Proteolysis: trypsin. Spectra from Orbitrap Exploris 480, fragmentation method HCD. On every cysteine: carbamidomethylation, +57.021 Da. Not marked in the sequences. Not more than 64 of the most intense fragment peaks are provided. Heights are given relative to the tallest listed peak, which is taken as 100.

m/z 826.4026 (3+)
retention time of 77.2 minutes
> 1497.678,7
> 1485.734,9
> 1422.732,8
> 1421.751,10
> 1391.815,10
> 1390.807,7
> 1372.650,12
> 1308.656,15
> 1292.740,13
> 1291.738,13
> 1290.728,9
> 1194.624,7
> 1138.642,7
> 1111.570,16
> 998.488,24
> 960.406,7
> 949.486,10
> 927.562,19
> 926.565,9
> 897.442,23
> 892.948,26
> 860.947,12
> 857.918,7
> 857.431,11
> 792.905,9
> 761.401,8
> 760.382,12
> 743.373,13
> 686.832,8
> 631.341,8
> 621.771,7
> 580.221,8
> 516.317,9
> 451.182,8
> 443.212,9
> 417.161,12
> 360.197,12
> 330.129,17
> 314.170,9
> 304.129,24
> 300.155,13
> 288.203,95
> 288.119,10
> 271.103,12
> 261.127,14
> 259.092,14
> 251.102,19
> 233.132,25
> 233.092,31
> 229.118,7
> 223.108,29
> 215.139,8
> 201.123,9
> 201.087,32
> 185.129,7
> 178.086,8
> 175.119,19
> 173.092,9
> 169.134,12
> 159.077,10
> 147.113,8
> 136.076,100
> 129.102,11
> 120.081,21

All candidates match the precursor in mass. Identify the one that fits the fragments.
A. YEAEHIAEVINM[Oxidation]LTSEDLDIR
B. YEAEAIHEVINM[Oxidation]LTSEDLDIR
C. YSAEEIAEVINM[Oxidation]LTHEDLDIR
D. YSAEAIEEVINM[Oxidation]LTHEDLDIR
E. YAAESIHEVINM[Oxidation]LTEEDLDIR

Candidate C.

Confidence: confident
Identified fragments:
ion	m/z
y1	175.119
y2	288.203
y4	516.317
y5	631.341
y6	760.382
y7	897.442
y8	998.488
y9	1111.570
y11	1372.650
y11++	686.832
y12	1485.734
y12++	743.373
y13++	792.905
y14++	857.431
y15++	892.948
y16++	949.486
b2	251.102
b4	451.182
b5	580.221
y11-CH4SO	1308.656
y15-CH4SO++	860.947
b2-H2O	233.092
b3-H2O	304.129
a2	223.108
internal-SA	159.077
internal-AE-CO	173.092
internal-IA	185.129
internal-AE	201.087
internal-EV-CO	201.123
internal-LT	215.139
internal-EV	229.118
internal-M[Oxidation]L-CO	233.132
internal-EE	259.092
internal-M[Oxidation]L	261.127
internal-SAE	288.119
internal-AEV	300.155
internal-EIA	314.170
internal-AEE	330.129
internal-SAEE	417.161
internal-AEEI	443.212
imm Y	136.076